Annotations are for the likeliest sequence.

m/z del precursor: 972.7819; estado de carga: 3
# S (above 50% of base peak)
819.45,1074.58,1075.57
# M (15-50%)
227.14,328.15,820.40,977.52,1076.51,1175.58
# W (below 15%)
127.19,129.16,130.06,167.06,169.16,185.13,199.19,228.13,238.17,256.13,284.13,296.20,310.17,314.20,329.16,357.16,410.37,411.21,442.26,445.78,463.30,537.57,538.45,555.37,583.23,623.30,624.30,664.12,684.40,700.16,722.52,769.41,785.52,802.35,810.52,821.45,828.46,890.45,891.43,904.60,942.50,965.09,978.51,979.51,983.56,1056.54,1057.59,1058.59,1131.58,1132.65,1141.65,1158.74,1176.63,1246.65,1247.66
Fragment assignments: [(463.30, "y5"), (623.30, "y6 +C[Carbamidomethyl]"), (722.52, "y7 +V"), (819.45, "y8 +P"), (410.37, "y8 2+"), (890.45, "y9 +A"), (445.78, "y9 2+"), (977.52, "y10 +S"), (1074.58, "y11 +P"), (1175.58, "y12 +T"), (1246.65, "y13 +A"), (1158.74, "y24 2+"), (785.52, "b8"), (1056.54, "y11-H2O"), (127.19, "b2-H2O"), (256.13, "b3-H2O"), (583.23, "b6-H2O"), (624.30, "y6 isotope"), (820.40, "y8 isotope"), (891.43, "y9 isotope"), (978.51, "y10 isotope"), (1075.57, "y11 isotope"), (1176.63, "y12 isotope"), (1247.66, "y13 isotope")]
Candidates:
- GSEPETPSEKIEGSNGAATPSAPVC[Carbamidomethyl]GSGSR (probable)
Modifications: carbamidomethylation on C25
Molecular formula: C117H190N36O49S
Error: +1.2 ppm
Bonds covered: 11 of 29
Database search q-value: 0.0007
Protein: SRC kinase signaling inhibitor 1 (Srcin1, Q9QXY2)
Position in protein: 624-653
Measured neutral mass: 2915.324 Da

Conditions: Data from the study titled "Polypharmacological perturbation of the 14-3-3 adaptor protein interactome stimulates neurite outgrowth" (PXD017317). This sample is of Rattus norvegicus origin. The digest was prepared with trypsin. Run on Orbitrap Fusion. Fragment m/z values are accurate only to about 0.5.